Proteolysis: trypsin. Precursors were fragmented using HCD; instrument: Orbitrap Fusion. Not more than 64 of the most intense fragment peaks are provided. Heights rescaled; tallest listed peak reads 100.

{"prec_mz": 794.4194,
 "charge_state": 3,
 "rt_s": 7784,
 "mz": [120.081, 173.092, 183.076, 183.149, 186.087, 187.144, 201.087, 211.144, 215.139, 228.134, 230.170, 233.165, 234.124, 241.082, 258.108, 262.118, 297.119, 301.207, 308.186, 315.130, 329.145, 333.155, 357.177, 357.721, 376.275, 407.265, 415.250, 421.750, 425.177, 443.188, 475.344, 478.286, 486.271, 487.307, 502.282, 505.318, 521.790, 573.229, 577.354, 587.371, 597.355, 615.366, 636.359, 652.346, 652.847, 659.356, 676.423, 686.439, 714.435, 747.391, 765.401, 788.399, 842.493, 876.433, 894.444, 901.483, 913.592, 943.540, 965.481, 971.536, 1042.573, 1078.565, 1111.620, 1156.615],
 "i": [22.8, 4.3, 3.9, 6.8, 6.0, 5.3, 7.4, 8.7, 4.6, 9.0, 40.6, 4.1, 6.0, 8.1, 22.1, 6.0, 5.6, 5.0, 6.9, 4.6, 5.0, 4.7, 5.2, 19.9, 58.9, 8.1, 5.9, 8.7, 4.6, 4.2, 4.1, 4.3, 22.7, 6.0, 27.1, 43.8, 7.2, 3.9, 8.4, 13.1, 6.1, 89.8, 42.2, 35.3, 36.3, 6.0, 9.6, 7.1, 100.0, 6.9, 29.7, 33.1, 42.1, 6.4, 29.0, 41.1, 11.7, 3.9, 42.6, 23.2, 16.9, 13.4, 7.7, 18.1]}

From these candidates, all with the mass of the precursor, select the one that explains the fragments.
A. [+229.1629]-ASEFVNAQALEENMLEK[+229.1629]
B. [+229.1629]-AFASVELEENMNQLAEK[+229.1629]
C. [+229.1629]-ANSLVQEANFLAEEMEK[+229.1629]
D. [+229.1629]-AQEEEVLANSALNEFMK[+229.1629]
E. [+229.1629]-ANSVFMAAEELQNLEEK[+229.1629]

It is C, [+229.1629]-ANSLVQEANFLAEEMEK[+229.1629]. A count of matched b and y ions gives 3 for A, 3 for B, 16 for C, 2 for D and 5 for E.

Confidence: 99%
Labelled peaks: y1 376.275; y2 505.318; y3 636.359; y4 765.401; y5 894.444; y6 965.481; y7 1078.565; b1 301.207; b2 415.250; b3 502.282; b4 615.366; b5 714.435; b6 842.493; b7 971.536; b8 1042.573; b9 1156.615; y2-H2O 487.307; y4-H2O 747.391; y5-H2O 876.433; b4-H2O 597.355; a4 587.371; a5 686.439; a7 943.540; int. EA-CO 173.092; int. EA-H2O 183.076; int. AN 186.087; int. EA 201.087; int. VQ 228.134; int. NF-CO 234.124; int. QE 258.108; int. NF 262.118; int. EAN-H2O 297.119; int. EAN 315.130; int. QEA 329.145; int. ANF 333.155; int. VQE 357.177; int. QEAN 443.188; imm. F 120.081; whole tag 230.170